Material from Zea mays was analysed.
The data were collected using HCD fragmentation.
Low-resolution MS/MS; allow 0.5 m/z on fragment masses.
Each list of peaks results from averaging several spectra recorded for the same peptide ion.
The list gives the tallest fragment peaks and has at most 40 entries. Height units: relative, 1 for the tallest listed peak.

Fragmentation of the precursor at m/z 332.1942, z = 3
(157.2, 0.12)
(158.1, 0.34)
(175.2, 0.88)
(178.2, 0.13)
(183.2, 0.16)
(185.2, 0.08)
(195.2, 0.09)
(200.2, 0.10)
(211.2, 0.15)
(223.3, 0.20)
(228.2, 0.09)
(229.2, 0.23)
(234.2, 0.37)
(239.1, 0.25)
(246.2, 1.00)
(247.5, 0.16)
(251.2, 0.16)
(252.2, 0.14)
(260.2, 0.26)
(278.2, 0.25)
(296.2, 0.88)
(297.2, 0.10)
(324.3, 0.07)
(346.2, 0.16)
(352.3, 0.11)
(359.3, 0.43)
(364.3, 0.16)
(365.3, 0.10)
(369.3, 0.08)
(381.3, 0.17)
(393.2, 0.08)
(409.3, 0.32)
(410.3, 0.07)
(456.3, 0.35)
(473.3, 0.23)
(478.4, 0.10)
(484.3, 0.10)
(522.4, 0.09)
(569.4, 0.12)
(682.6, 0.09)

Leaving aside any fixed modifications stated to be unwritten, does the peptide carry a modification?
None to report.

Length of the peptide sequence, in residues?
Peptide length = 9 residues.

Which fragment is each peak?
y1-H2O: 157.2
y1-NH3: 158.1
y1: 175.2
y2-H2O: 228.2
y2-NH3: 229.2
y2: 246.2
b3-H2O: 278.2
b3: 296.2
y3: 359.3
b4: 393.2
y4: 473.3
b5: 522.4

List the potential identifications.
* VPVPENLAR | 0.99

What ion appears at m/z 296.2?
Assignment for m/z 296.2: b3, i.e. the first 3 residues (VPV), charge 1+.